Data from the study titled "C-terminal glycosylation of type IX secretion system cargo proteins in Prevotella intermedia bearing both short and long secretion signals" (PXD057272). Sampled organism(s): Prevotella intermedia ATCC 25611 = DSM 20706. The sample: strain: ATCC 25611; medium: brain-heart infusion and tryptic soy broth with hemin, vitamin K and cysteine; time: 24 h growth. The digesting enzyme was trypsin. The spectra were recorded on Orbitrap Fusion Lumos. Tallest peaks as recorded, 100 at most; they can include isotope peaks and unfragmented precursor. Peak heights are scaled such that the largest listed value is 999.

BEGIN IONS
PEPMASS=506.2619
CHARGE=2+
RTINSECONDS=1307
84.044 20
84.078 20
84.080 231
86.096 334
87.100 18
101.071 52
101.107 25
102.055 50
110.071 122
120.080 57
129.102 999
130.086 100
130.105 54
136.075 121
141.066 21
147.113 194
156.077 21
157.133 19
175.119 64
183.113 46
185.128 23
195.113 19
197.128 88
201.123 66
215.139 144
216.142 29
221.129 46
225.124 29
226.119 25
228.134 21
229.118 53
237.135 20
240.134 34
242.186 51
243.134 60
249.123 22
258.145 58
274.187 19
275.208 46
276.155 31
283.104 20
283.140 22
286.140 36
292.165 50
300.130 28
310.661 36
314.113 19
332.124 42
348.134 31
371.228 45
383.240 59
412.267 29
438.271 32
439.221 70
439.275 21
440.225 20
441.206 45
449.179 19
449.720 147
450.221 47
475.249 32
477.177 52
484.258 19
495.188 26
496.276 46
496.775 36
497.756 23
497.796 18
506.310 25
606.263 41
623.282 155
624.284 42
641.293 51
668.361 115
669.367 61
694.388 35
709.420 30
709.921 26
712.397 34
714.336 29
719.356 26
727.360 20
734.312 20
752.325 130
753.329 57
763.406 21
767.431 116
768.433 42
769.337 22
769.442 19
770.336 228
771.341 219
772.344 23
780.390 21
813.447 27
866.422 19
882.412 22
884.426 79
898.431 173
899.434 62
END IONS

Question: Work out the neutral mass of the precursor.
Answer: 1010.509 Da, which is the difference m/z − 1.00728 multiplied by 2.

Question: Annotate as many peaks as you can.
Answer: 147.113 y1; 276.155 y2; 439.221 y3; 641.293 y4; 770.336 y5; 898.431 y6; 449.720 y6 2+; 242.186 b2; 371.228 b3; 129.102 y1-H2O; 130.086 y1-NH3; 258.145 y2-H2O; 623.282 y4-H2O; 752.325 y5-H2O; 441.206 y6-NH3 2+; 477.177 internal-EW[Oxidation]Y-H2O; 495.188 internal-EW[Oxidation]Y; 84.044 immonium E-H2O; 84.080 immonium K-NH3; 86.096 immonium L/I; 101.107 immonium K; 102.055 immonium E; 136.075 immonium Y; 87.100 immonium L/I isotope; 130.105 y1-H2O isotope; 440.225 y3 isotope; 450.221 y6 2+ isotope; 624.284 y4-H2O isotope; 753.329 y5-H2O isotope; 771.341 y5 isotope; 772.344 y5 2nd isotope; 899.434 y6 isotope

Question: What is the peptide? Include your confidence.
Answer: {"IKEW[Oxidation]YEK": 0.90}

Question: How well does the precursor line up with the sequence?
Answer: The error is +1.9 ppm, given a calculated m/z of 506.2609.

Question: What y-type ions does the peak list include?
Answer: y1, y2, y3, y4, y5 and y6.